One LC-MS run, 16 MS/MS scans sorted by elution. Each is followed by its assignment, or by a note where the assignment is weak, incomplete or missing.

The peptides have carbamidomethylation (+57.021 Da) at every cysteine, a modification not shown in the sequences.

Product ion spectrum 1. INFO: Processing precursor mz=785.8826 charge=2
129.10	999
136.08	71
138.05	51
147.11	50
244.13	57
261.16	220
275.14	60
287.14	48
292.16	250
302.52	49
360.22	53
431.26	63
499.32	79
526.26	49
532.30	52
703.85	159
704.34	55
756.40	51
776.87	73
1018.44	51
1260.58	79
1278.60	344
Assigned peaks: 147.11 = y1 +K, 261.16 = y2 +N, 360.22 = y3 +V, 431.26 = y4 +A, 532.30 = y5 +T, 756.40 = y7 +SH, 1278.60 = y11, 703.85 = y12^2 +K, 292.16 = b2 +YK, 129.10 = y1-H2O, 244.13 = y2-NH3, 1260.58 = y11-H2O, 275.14 = b2-NH3, 776.87 = parent-NH3^2, 136.08 = imm(Y)
Proposed sequence: YKTEEYSHTAVNK via the M+1 peak (prob. 0.99)
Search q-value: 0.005 | Precursor neutral mass: 1569.751 Da (M+1 peak) | Order taken from the database: T3-Y6, S7-H8

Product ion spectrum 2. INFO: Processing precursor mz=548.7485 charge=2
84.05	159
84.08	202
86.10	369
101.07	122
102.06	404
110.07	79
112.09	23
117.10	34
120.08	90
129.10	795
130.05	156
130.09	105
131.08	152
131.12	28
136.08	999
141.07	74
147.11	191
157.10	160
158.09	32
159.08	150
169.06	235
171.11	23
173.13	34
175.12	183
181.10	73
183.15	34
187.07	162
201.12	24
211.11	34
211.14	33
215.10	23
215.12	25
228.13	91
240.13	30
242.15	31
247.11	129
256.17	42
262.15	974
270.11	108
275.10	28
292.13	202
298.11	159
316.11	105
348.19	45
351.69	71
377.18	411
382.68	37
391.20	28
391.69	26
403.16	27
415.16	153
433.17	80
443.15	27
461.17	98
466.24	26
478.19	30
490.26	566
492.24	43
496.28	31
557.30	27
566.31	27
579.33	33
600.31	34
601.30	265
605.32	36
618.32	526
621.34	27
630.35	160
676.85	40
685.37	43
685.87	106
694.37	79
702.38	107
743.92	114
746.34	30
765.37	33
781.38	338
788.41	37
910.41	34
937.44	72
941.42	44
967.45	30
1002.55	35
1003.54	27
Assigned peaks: no ion series assigned
Proposed sequence: not identified
Precursor neutral mass: 1095.482 Da

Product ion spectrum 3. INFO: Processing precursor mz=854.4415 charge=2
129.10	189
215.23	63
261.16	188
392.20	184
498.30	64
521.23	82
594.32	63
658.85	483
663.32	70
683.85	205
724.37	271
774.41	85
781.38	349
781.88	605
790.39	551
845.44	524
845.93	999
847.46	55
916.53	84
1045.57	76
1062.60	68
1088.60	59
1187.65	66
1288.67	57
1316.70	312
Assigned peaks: 261.16 = y2 +NK, 392.20 = y3 +M, 521.23 = y4 +E, 663.32 = y6 +AA, 683.85 = y11^2, 498.30 = b4, 774.41 = b6 +FE, 916.53 = b7 +K[Methyl], 1045.57 = b8 +E, 1187.65 = b10 +AA, 594.32 = b10^2, 1316.70 = b11 +E, 658.85 = b11^2, 724.37 = b12^2 +M, 781.38 = b13^2 +N, 129.10 = y1-H2O, 845.44 = parent-H2O^2, 845.93 = parent-NH3^2, 781.88 = b13^2 isotope
Proposed sequence: VIERFEK[Methyl]EAAEMNK (prob. 0.45) / VIERFEKE[Methyl]AAEMNK (prob. 0.35) / VIERFE[Methyl]KEAAEMNK (prob. 0.05)
Precursor neutral mass: 1706.868 Da

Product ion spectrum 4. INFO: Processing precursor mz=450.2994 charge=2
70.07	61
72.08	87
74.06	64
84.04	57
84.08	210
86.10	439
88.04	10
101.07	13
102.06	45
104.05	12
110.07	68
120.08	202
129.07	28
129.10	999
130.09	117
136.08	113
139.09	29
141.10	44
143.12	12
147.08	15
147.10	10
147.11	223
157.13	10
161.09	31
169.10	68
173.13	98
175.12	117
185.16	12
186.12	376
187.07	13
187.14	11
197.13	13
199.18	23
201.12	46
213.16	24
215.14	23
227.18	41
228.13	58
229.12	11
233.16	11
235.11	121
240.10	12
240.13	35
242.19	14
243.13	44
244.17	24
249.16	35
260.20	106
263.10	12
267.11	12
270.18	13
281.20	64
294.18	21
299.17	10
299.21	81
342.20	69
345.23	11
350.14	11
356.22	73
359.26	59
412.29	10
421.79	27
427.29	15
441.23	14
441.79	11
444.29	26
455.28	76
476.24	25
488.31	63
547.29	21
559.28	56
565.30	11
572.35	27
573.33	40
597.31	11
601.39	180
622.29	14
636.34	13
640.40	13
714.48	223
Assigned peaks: no ion series assigned
Proposed sequence: unknown
Precursor neutral mass: 898.584 Da

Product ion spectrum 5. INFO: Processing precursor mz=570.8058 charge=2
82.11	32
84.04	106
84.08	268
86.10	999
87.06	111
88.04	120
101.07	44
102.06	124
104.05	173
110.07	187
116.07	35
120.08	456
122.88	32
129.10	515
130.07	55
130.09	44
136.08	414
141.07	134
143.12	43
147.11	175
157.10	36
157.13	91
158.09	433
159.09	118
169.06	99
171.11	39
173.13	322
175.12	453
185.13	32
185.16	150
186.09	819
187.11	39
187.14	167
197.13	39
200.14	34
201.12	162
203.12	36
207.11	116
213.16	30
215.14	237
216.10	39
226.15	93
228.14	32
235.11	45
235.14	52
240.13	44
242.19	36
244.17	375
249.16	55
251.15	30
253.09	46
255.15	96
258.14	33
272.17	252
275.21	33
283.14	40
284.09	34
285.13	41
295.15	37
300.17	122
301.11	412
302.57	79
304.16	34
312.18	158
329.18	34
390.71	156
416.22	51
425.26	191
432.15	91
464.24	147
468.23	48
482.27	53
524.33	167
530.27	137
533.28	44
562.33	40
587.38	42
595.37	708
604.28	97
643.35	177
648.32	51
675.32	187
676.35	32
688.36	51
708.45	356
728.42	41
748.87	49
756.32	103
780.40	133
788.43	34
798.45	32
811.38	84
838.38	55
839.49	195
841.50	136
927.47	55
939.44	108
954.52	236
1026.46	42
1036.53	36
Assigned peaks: 175.12 = y1 +R, 312.18 = y2 +H, 425.26 = y3 +I, 524.33 = y4 +V, 595.37 = y5 +A, 708.45 = y6 +I, 839.49 = y7 +M, 954.52 = y8 +D, 186.09 = b2 +NA, 301.11 = b3 +D, 432.15 = b4 +M, 295.15 = y2-NH3, 169.06 = b2-NH3, 284.09 = b3-NH3, 87.06 = a1, 158.09 = a2, 143.12 = int(AV-CO), 157.13 = int(IA-CO), 171.11 = int(AV), 185.13 = int(IA), 185.16 = int(VI-CO), 213.16 = int(VI), 251.15 = int(IH), 86.10 = imm(L/I), 88.04 = imm(D), 104.05 = imm(M), 110.07 = imm(H)
Proposed sequence: NADMIAVIHR via the M+1 peak (prob. 0.99)
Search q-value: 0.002 | Precursor neutral mass: 1139.597 Da (M+1 peak) | Order taken from the database: N1-A2

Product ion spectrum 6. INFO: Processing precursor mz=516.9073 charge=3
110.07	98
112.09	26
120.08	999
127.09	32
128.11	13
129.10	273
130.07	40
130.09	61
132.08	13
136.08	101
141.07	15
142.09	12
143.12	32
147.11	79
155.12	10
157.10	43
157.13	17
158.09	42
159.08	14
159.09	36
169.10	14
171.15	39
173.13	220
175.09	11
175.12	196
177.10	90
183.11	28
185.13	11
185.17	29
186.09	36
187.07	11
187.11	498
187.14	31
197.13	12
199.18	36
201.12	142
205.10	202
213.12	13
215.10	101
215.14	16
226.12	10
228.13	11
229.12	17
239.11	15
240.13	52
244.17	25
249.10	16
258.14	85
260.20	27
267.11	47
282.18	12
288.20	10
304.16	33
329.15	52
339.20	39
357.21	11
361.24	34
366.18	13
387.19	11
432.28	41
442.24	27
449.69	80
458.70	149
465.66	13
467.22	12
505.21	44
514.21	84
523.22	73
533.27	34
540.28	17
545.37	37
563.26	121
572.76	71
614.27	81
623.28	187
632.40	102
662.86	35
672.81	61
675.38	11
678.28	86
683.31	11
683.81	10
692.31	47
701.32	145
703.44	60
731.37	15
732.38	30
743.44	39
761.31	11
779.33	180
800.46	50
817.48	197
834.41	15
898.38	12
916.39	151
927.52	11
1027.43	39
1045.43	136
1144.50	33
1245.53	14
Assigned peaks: no ion series assigned
Proposed sequence: unassigned
Precursor neutral mass: 1547.700 Da

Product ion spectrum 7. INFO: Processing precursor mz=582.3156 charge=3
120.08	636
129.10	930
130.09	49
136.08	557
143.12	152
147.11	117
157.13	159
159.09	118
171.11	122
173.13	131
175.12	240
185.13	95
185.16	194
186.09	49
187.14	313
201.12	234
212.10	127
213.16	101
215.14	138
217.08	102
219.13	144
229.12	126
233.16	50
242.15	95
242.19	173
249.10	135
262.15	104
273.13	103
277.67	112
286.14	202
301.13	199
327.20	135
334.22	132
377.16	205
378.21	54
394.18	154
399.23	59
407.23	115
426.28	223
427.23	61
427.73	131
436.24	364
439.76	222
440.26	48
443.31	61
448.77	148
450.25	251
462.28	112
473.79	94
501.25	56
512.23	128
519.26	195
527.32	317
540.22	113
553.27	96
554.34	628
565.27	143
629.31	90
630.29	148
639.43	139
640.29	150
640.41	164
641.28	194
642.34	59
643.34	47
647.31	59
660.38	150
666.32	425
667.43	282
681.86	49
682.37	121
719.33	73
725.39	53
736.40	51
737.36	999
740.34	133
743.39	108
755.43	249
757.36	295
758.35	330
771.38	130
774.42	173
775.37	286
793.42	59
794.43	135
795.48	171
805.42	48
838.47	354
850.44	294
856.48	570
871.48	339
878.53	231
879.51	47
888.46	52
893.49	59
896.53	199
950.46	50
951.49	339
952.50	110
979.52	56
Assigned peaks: 219.13 = y2 +TV, 519.26 = y4 +HY, 647.31 = y5 +Q, 775.37 = y6 +Q, 888.46 = y7 +I, 242.19 = b2 +LK, 527.32 = b5 +GLD, 640.41 = b6 +I, 755.43 = b7 +D, 378.21 = b7^2, 856.48 = b8 +T, 681.86 = b12^2, 201.12 = y2-H2O, 501.25 = y4-H2O, 629.31 = y5-H2O, 630.29 = y5-NH3, 757.36 = y6-H2O, 758.35 = y6-NH3, 838.47 = b8-H2O, 805.42 = b14-NH3^2, 286.14 = int(GLD), 394.18 = int(QQH), 399.23 = int(GLDI), 136.08 = imm(Y)
Proposed sequence: LKGLDIDTIQQHYTV via the M+1 peak (prob. 0.99)
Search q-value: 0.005 | Precursor neutral mass: 1743.925 Da (M+1 peak) | Order taken from the database: L1-K2, G3-D5, T14-V15

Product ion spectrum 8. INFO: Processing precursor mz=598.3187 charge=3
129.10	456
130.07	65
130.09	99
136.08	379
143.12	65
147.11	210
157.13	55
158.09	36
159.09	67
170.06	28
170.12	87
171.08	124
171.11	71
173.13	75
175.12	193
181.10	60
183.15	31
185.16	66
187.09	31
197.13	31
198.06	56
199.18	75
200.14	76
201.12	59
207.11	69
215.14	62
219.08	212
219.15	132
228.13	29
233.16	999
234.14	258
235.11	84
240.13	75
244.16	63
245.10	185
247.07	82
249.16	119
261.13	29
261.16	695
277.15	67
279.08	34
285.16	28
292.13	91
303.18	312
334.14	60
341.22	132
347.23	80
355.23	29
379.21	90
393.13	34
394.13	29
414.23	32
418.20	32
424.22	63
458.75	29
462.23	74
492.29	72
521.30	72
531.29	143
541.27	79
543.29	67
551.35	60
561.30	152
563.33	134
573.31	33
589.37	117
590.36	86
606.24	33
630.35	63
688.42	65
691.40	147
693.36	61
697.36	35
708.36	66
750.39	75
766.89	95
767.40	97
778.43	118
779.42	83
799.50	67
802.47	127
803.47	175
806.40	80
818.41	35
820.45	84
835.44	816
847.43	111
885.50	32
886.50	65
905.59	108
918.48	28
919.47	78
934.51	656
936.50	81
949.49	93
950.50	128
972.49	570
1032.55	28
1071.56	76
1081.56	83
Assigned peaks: no ion series assigned
Proposed sequence: unassigned
Precursor neutral mass: 1791.934 Da

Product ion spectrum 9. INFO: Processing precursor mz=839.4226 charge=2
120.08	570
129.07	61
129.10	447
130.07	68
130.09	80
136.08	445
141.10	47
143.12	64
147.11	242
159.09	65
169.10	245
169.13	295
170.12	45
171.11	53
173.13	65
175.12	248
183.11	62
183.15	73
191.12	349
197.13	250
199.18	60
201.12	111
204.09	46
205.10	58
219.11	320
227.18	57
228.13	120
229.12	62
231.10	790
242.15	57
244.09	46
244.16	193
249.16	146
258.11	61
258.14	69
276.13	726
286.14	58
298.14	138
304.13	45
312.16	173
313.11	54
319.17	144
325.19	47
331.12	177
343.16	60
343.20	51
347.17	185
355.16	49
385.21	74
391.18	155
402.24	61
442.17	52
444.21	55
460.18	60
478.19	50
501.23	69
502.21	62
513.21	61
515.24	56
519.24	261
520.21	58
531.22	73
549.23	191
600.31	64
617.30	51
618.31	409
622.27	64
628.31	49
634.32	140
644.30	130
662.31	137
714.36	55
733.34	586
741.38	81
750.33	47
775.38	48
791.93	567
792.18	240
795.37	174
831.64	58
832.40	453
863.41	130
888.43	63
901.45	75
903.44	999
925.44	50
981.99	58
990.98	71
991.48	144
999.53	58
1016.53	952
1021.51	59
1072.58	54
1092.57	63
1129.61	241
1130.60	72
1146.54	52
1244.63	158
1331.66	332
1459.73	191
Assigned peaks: no ion series assigned
Proposed sequence: unidentified
Precursor neutral mass: 1676.831 Da

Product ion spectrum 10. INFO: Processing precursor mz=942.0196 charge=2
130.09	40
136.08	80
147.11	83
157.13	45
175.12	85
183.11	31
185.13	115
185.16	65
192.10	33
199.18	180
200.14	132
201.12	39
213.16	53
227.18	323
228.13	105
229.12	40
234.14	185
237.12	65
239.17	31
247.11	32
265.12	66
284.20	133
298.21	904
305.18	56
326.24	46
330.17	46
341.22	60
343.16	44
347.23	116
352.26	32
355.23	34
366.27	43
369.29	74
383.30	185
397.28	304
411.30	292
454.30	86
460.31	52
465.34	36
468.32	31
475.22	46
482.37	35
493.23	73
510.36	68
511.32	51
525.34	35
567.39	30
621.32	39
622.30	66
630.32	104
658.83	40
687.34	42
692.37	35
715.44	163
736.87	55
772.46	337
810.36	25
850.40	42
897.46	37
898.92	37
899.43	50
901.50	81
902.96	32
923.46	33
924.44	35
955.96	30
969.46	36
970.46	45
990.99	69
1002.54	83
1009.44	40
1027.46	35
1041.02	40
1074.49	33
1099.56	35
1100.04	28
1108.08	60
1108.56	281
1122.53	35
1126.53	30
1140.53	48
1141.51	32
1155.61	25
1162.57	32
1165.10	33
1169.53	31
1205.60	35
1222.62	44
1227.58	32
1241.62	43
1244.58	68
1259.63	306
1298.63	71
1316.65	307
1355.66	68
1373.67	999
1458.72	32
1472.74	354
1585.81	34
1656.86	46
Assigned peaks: no ion series assigned
Proposed sequence: no peptide assigned
Precursor neutral mass: 1882.025 Da

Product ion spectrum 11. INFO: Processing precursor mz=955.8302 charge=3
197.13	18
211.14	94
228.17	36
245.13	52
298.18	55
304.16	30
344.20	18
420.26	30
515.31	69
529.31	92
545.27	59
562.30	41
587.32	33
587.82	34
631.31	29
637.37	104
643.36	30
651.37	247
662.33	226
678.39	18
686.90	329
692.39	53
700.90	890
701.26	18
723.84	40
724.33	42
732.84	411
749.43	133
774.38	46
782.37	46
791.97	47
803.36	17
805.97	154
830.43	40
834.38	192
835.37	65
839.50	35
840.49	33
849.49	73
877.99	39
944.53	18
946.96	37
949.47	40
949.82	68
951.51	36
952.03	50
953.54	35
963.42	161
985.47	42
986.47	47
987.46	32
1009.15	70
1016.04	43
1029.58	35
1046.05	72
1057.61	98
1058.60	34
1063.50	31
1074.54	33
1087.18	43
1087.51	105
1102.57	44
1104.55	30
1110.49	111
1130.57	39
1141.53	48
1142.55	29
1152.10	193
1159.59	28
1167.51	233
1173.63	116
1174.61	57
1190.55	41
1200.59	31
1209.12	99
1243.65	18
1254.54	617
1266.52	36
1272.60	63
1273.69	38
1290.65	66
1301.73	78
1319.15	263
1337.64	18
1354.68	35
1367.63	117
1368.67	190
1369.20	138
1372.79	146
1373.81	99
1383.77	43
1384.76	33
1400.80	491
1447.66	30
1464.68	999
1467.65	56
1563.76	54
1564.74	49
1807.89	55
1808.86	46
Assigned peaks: no ion series assigned
Proposed sequence: not identified
Precursor neutral mass: 2864.469 Da

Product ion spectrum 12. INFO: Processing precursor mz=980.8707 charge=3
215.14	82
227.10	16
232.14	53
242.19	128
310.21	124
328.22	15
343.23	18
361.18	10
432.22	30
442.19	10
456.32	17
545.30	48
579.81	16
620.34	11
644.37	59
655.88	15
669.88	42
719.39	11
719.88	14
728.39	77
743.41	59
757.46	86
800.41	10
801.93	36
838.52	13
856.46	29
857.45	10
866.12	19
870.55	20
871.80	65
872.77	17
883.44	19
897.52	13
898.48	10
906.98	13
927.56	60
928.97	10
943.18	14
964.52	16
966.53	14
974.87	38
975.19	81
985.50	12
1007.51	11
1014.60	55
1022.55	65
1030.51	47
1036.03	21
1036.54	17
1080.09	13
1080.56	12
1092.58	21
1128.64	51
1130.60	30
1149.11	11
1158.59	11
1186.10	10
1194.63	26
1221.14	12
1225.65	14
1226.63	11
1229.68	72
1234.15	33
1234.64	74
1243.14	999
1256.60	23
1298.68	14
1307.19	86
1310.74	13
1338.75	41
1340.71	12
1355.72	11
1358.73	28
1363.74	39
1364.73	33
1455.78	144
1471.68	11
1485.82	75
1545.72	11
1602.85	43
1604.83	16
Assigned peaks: no ion series assigned
Proposed sequence: no reliable match
Precursor neutral mass: 2939.590 Da

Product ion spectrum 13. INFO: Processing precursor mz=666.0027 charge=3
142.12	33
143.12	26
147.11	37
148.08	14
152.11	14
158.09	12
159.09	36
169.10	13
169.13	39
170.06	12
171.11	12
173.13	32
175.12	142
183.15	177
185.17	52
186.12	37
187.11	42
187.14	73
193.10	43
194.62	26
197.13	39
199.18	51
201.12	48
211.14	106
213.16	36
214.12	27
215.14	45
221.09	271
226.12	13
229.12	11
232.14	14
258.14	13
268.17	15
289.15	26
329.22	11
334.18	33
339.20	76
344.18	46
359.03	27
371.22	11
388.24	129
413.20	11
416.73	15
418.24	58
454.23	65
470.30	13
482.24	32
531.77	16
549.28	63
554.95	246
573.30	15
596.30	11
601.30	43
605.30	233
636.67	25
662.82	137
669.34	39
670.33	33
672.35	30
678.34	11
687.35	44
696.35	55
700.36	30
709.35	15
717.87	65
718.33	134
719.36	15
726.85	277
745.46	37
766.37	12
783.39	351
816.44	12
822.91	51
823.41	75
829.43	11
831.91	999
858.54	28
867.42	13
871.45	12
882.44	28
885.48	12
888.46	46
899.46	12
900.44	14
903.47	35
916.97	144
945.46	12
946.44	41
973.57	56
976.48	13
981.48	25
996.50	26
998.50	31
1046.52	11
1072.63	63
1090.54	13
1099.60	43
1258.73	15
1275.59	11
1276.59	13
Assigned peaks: 175.12 = y1 +R, 232.14 = y2 +G, 418.24 = y4 +SV, 549.28 = y5 +M, 696.35 = y6 +F, 783.39 = y7 +S, 882.44 = y8 +V, 996.50 = y9 +N, 171.11 = b2 +VA, 258.14 = b3 +S, 371.22 = b4 +I, 900.44 = b9, 158.09 = y1-NH3, 678.34 = y6-H2O, 981.48 = b10-H2O, 143.12 = a2
Proposed sequence: VASILGDEN[Deamidated]VNVSFMSVGR via the M+1 peak (prob. 0.55) / VASILGDENVNVSFMSVGR via the M+2 peak (prob. 0.25) / VASILGDENVN[Deamidated]VSFMSVGR via the M+1 peak (prob. 0.10)
Precursor neutral mass: 1994.986 Da (M+1 peak)

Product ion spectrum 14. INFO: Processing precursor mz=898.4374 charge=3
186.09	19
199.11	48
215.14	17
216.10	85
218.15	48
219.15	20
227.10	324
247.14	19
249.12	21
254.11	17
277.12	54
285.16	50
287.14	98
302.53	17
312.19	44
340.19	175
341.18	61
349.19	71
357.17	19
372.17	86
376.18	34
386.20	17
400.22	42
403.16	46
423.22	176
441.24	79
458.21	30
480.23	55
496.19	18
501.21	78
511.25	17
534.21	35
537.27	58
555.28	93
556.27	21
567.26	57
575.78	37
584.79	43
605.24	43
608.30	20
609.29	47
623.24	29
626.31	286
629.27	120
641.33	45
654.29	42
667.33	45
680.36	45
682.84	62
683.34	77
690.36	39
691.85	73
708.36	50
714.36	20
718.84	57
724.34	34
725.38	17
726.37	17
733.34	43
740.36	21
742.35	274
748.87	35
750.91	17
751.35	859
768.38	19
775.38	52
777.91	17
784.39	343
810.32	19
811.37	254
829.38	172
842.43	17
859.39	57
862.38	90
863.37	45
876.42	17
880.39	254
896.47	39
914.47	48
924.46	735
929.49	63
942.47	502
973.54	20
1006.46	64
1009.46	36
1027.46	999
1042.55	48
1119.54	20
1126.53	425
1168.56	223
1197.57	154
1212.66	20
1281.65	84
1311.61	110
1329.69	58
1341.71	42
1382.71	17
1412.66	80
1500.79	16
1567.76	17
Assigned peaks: no ion series assigned
Proposed sequence: unassigned
Precursor neutral mass: 2692.290 Da

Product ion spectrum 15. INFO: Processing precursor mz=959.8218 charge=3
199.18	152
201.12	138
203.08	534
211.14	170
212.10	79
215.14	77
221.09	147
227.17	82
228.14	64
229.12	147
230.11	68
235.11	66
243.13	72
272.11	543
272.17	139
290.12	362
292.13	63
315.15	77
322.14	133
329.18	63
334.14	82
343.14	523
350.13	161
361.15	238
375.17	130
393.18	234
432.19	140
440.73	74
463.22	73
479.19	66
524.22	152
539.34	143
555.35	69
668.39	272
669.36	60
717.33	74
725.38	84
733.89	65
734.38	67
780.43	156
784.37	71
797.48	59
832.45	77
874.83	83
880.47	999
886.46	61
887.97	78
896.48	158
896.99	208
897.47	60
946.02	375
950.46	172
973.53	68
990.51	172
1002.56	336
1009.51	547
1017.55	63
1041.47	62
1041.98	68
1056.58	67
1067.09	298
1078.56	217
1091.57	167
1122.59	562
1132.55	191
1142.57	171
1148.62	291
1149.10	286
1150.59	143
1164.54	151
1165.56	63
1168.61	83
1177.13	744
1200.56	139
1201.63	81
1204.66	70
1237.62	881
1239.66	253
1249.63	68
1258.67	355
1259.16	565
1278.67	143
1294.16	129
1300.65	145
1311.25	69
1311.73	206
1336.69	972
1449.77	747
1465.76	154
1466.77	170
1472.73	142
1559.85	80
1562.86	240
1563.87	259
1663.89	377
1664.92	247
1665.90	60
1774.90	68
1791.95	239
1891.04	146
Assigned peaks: 539.34 = y4, 668.39 = y5 +E, 880.47 = y7 +PD, 440.73 = y7^2, 1009.51 = y8 +E, 1122.59 = y9 +I, 1237.62 = y10 +D, 1336.69 = y11 +V, 1449.77 = y12 +I, 725.38 = y12^2, 1562.86 = y13 +L, 1663.89 = y14 +T, 832.45 = y14^2, 1791.95 = y15 +Q, 896.48 = y15^2, 1891.04 = y16 +V, 946.02 = y16^2, 1002.56 = y17^2 +I, 1067.09 = y18^2 +E, 1148.62 = y19^2 +Y, 1177.13 = y20^2 +G, 1258.67 = y21^2 +Y, 1294.16 = y22^2 +A, 203.08 = b2 +AM, 290.12 = b3 +S, 361.15 = b4 +A, 524.22 = b5 +Y, 1774.90 = y15-NH3, 887.97 = y15-NH3^2, 1168.61 = y20-NH3^2, 1249.63 = y21-H2O^2, 272.11 = b3-H2O, 343.14 = b4-H2O, 199.18 = int(LI-CO), 201.12 = int(DI-CO), 212.10 = int(QT-H2O), 215.14 = int(TL), 221.09 = int(YG), 227.17 = int(LI), 228.14 = int(VQ), 229.12 = int(DI), 230.11 = int(QT), 235.11 = int(AY), 243.13 = int(EI), 292.13 = int(AYG), 322.14 = int(SAY), 329.18 = int(VQT), 350.13 = int(GYE), 463.22 = int(GYEI), 896.99 = y15^2 isotope, 1563.87 = y13 isotope
Proposed sequence: AMSAYGYEIVQTLIVDIEPDEHVKR via the M+1 peak (prob. 0.99)
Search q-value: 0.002 | Precursor neutral mass: 2876.444 Da (M+1 peak) | Order taken from the database: A1-M2, P19-D20, H22-R25

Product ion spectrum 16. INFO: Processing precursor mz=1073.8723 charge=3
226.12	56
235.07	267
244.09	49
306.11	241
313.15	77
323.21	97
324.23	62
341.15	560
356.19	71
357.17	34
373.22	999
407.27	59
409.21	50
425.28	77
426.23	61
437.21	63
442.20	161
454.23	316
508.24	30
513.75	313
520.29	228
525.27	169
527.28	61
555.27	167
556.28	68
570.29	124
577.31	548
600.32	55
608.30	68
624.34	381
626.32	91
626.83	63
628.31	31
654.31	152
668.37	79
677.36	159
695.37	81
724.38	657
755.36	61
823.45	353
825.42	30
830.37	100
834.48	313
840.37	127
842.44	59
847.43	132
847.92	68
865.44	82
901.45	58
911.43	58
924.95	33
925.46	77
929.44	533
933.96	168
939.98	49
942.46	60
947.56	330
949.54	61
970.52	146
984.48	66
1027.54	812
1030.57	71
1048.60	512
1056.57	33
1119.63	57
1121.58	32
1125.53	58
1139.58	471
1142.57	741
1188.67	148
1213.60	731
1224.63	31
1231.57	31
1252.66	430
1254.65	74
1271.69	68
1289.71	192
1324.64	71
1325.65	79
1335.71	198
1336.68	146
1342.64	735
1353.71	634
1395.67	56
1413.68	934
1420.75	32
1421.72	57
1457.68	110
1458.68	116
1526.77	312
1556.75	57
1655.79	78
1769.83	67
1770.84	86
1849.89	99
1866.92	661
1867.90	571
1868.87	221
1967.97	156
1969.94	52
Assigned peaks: 373.22 = y3 +PTR, 520.29 = y4 +F, 577.31 = y5 +G, 724.38 = y6 +F, 823.45 = y7 +V, 970.52 = y8 +F, 1027.54 = y9 +G, 1142.57 = y10 +D, 1213.60 = y11 +A, 1342.64 = y12 +E, 1413.68 = y13 +A, 1526.77 = y14 +L, 1769.83 = y16 +NE, 1866.92 = y17 +P, 933.96 = y17^2, 1967.97 = y18 +T, 984.48 = y18^2, 929.44 = b9, 513.75 = b10^2 +P, 1139.58 = b11 +I, 570.29 = b11^2, 1252.66 = b12 +I, 626.83 = b12^2, 1353.71 = b13 +T, 677.36 = b13^2, 847.43 = b16^2 +PNE, 356.19 = y3-NH3, 1324.64 = y12-H2O, 1395.67 = y13-H2O, 1849.89 = y17-NH3, 924.95 = y17-H2O^2, 911.43 = b9-H2O, 1121.58 = b11-H2O, 1335.71 = b13-H2O, 1336.68 = b13-NH3, 901.45 = a9, 244.09 = int(NE), 313.15 = int(TPN), 323.21 = int(PPK), 324.23 = int(PII), 341.15 = int(PNE), 357.17 = int(NEL), 425.28 = int(PIIT), 426.23 = int(ITPN), 442.20 = int(TPNE), 454.23 = int(PNEL), 525.27 = int(PNELA), 654.31 = int(PNELAE), 1325.65 = y12-H2O isotope, 1770.84 = y16 isotope
Proposed sequence: MSAPPKSE[Methyl]SPIITPNELAEADGFVFGFPTR (prob. 0.60) / MSAPPK[Methyl]SESPIITPNELAEADGFVFGFPTR (prob. 0.25)
Precursor neutral mass: 3218.595 Da

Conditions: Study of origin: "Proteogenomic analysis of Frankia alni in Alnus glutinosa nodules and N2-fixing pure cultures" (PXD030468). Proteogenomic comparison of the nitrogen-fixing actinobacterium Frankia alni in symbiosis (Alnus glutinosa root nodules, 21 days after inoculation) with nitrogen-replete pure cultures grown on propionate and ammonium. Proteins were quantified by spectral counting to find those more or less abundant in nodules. The sample: organism: Frankia alni; strain: ACN14a. Peptides were generated by digestion with trypsin. Instrument: Q Exactive HF.